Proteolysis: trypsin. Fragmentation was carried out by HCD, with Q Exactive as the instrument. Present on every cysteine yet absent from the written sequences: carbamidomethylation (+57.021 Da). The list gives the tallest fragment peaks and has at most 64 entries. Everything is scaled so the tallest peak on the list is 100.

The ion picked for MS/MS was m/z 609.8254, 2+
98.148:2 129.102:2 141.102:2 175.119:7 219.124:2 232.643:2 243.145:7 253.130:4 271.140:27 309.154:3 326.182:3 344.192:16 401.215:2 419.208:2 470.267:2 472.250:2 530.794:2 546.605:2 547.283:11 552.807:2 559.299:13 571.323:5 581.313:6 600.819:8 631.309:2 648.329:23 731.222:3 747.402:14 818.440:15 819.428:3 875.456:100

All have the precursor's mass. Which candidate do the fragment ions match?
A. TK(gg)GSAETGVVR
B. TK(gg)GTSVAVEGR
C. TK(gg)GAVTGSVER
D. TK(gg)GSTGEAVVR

Best fit: C
Matched b and y fragment ions: 6 for A, 6 for B, 11 for C and 6 for D.

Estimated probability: 99%
Peak assignments: {"y9": 875.456, "y6": 648.329, "b2": 344.192, "y8": 818.440, "y7": 747.402, "y10^2": 559.299, "y5": 547.283, "prec-18^2": 600.819, "y1": 175.119, "b5": 571.323, "b2-18": 326.182, "b4": 472.250, "y6-17": 631.309, "b3": 401.215}